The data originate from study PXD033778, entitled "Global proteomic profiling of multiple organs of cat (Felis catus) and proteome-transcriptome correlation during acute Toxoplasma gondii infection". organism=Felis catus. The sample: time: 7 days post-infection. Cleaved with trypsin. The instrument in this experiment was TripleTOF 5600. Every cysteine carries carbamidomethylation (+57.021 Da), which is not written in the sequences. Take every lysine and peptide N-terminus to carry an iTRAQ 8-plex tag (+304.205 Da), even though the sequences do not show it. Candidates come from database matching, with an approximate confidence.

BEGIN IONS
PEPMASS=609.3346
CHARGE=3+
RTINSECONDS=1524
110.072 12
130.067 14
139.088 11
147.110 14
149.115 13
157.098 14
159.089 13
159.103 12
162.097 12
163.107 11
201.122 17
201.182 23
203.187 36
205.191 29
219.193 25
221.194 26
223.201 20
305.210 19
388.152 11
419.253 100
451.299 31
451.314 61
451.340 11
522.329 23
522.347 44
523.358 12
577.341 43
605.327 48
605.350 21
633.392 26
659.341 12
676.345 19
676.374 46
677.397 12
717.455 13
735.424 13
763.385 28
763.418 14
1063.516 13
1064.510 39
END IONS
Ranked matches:
* NWASGQDLQAK (prob. 99%)
Mods: only the fixed ones
Chemical formula: C66[13C]14H128N22[15N]2O24
Mass error: -6.8 ppm
Share of listed intensity explained: 46%
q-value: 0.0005
Source protein: NADH dehydrogenase [ubiquinone] 1 alpha subcomplex subunit 7 (A0ABI8ASK4)
Species: Felis catus
Precursor neutral mass: 1824.982 Da
Fragment annotation:
imm(W)	159.09
whole tag	305.21
b(1)	419.25
y(1)	451.31
y(2)	522.35
a(2)	577.34
b(2)	605.33
y(3)-NH3	633.39
b(3)-NH3	659.34
b(3)	676.37
b(4)	763.42
b(7)	1063.52